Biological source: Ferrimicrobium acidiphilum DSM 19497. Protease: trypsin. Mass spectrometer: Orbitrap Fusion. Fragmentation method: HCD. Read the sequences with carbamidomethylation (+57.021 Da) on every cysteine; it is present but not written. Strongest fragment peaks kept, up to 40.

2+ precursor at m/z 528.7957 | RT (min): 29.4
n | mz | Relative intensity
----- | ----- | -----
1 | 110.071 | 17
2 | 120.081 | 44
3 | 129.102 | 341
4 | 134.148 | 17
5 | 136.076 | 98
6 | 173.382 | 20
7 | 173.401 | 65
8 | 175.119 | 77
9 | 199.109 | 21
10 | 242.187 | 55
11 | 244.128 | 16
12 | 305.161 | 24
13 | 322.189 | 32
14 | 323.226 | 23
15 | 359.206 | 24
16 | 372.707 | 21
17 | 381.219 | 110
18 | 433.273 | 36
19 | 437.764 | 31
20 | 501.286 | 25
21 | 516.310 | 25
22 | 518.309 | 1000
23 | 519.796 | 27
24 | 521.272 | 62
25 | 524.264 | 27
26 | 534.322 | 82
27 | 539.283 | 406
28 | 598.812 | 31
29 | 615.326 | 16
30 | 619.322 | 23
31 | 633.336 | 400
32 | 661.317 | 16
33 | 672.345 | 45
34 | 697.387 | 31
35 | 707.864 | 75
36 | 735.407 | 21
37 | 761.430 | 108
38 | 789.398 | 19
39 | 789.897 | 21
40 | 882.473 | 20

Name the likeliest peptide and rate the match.
(pyro)-QALKDPVFR
Reliability: secure, 99%
Runners-up: none close

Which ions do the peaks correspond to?
518.309  y4
539.283  b5
633.336  y5
381.219  y6++
761.430  y6
175.119  y1
521.272  b5-H2O
242.187  int(LK)
120.081  immonium F
322.189  y2
437.764  y7++
519.796  parent-H2O++
501.286  y4-NH3
305.161  y2-NH3
372.707  y6-NH3++
735.407  b7
882.473  b8
615.326  y5-H2O
244.128  int(KD)